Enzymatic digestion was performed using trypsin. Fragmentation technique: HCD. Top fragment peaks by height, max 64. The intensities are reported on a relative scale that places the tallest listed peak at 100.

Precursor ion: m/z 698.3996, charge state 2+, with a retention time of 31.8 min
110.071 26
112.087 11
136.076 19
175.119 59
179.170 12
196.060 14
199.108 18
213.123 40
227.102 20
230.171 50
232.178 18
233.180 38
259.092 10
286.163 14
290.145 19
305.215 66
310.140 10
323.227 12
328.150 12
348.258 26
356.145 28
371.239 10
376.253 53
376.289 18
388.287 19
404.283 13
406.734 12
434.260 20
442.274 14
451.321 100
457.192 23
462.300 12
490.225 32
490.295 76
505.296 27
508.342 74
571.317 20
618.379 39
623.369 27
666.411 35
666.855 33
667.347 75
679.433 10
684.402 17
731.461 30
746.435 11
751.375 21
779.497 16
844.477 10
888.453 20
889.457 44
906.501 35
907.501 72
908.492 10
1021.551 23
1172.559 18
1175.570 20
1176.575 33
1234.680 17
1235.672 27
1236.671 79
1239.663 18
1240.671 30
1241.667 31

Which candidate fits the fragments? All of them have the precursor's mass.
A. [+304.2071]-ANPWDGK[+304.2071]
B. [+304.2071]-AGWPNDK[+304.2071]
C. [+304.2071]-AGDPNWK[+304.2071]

A
Series b and y, matched ions: 7 for A, 2 for B and 2 for C.

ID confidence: 99%
Peak assignments: 451.321 = y1 | 508.342 = y2 | 623.369 = y3 | 906.501 = y5 | 376.253 = b1 | 490.295 = b2 | 888.453 = b5 | 348.258 = a1 | 462.300 = a2 | 305.215 = whole tag